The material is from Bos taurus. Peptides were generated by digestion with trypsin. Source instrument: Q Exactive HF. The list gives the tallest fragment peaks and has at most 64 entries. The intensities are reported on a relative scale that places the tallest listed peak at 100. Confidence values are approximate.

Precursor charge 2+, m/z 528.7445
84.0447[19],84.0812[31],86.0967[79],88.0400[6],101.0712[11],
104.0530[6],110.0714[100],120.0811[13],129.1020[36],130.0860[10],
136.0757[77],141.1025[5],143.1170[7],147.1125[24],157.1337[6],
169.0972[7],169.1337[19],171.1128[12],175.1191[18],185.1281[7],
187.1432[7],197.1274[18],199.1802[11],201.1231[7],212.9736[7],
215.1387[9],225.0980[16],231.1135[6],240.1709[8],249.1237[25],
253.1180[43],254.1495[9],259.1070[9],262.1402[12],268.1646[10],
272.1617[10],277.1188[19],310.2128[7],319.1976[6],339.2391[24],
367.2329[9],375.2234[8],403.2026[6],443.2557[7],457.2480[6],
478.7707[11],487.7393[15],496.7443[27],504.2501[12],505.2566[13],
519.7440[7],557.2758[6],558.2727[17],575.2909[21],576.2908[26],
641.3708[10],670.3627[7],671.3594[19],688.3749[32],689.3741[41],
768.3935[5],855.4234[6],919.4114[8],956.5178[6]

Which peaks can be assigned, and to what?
{"imm. H": 110.0714, "imm. L/I": 86.0967, "imm. Y": 136.0757, "y4-NH3 2+": 253.1180, "y1-H2O": 129.1020, "imm. K-NH3": 84.0812, "precursor-CH4SO 2+": 496.7443, "y1": 147.1125, "b2": 225.0980, "imm. F": 120.0811, "y2": 262.1402, "y4-H2O": 504.2501, "y1-NH3": 130.0860, "y3": 375.2234, "precursor-H2O 2+": 519.7440, "imm. M": 104.0530, "y7-CH4SO": 855.4234, "imm. D": 88.0400, "y6-CH4SO": 768.3935}

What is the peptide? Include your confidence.
HSFYM[Oxidation]LDK
Certainty: 99%

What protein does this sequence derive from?
Integrin alpha-1 (ITGA1, F1MMN6), residues 758 to 765.

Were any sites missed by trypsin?
It has none.

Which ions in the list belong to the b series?
b2.